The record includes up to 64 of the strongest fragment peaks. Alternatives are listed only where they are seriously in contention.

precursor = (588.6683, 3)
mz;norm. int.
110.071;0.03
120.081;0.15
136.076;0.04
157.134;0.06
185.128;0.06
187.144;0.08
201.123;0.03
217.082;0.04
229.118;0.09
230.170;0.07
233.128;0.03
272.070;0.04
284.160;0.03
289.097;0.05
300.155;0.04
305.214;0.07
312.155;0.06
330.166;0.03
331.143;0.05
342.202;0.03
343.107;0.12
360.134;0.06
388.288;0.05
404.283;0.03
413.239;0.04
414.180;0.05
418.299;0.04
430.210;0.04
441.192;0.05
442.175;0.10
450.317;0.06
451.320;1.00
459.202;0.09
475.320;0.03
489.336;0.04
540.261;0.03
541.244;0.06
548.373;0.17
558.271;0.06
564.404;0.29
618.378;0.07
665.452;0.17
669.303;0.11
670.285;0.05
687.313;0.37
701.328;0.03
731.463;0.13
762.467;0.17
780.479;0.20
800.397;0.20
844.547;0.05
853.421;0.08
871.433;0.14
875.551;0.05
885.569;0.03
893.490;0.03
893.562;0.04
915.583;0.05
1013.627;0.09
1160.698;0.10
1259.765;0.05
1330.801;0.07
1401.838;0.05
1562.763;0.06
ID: QC[Carbamidomethyl]AVVELALDTIK[TMTpro] (99%)
Theoretical neutral mass: 1762.9824 Da
Backbone bonds with an ion: 11 of 12
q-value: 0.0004
From protein: Protein unc-13 homolog A (Unc13a, Q62768)
Organism: Rattus norvegicus
Precursor neutral mass: 1762.983 Da
Ions assigned: 157.134: internal-LA-28, 185.128: internal-LA, 201.123: internal-VE-28, 217.082: internal-DT, 229.118: internal-VE, 272.070: b2-17, 289.097: b2, 300.155: internal-ALD, 305.214: whole tag, 312.155: internal-LDT-18, 330.166: internal-LDT, 331.143: internal-C[Carbamidomethyl]AV, 342.202: internal-VEL, 343.107: b3-17, 360.134: b3, 413.239: internal-VELA, 430.210: internal-C[Carbamidomethyl]AVV, 441.192: b4-18, 442.175: b4-17, 451.320: y1, 459.202: b4, 540.261: b5-18, 541.244: b5-17, 558.271: b5, 564.404: y2, 665.452: y3, 669.303: b6-18, 670.285: b6-17, 687.313: b6, 762.467: y4-18, 780.479: y4, 800.397: b7, 853.421: b8-18, 871.433: b8, 875.551: y5-18, 893.562: y5

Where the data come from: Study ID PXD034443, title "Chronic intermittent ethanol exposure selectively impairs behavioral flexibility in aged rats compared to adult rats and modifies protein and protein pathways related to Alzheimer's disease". The sample analysed here came from Rattus norvegicus. Sample details: material: hippocampus; time: young adult (8 weeks old at start); tmt mix: ethanol gavage and water gavage rats; fraction: 21. For digestion, trypsin was used. Which instrument? Q Exactive HF.